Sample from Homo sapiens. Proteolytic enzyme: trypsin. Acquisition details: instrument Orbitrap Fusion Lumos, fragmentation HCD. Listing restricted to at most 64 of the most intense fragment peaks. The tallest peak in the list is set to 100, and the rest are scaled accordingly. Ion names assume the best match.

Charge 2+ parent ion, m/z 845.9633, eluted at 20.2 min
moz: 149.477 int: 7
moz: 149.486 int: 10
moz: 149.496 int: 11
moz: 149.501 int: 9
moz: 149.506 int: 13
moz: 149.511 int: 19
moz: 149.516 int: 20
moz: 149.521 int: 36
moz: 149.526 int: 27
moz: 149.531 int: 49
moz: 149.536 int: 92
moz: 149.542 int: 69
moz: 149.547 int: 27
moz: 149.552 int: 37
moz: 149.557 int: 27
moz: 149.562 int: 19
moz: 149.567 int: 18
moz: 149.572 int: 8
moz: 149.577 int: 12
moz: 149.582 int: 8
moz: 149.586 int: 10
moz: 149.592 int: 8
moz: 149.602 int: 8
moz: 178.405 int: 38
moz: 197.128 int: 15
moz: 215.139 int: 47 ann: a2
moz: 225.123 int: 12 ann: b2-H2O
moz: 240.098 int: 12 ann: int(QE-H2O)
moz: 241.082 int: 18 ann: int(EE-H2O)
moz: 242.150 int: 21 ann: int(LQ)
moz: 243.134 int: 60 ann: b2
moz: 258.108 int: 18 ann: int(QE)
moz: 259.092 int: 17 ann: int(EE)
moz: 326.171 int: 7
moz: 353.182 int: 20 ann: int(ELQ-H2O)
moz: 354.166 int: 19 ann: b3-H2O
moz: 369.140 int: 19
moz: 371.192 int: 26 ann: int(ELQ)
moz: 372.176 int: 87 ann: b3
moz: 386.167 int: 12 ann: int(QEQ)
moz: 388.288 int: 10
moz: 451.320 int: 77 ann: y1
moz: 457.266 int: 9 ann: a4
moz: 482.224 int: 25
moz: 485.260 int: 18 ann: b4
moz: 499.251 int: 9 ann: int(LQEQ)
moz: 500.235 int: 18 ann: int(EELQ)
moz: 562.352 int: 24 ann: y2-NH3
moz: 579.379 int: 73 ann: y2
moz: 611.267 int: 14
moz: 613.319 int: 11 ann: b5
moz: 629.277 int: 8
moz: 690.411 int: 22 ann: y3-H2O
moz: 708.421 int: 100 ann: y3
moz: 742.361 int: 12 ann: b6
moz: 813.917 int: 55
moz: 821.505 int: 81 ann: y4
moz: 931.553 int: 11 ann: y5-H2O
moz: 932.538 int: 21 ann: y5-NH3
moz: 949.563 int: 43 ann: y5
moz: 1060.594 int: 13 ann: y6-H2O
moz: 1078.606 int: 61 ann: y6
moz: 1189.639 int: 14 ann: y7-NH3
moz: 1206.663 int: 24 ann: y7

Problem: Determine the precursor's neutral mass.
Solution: 1689.912 Da, found by subtracting 1.00728 from the m/z and multiplying the difference by 2.

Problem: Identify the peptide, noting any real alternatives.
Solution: IEELQEQLEQK(tmtpro)
Confidence: firm

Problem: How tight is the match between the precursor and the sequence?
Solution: Taking 845.9628 as the calculated m/z, the error equals +0.6 ppm.

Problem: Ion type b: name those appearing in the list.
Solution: b2, b3, b4, b5 and b6.